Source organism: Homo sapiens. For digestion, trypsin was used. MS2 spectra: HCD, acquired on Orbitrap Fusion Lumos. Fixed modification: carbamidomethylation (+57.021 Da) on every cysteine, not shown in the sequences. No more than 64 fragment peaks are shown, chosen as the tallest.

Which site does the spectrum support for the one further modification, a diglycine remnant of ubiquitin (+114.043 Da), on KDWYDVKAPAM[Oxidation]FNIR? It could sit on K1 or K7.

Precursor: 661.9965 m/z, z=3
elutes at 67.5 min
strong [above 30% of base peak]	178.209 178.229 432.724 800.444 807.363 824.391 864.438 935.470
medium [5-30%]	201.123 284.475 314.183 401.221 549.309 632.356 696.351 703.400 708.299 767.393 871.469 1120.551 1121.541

K7, not K1, is consistent with b5 at 708.299 and b6 at 807.363. The position is K7, as in KDWYDVK[GG]APAM[Oxidation]FNIR.

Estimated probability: 0.99
Matched peaks:
- y4, 549.309
- y5, 696.351
- y6, 767.393
- y7, 864.438
- y7(2+), 432.724
- y8, 935.470
- b5, 708.299
- b6, 807.363
- b8, 1120.551
- y5-CH4SO, 632.356
- y7-CH4SO, 800.444
- int(K[GG]A), 314.183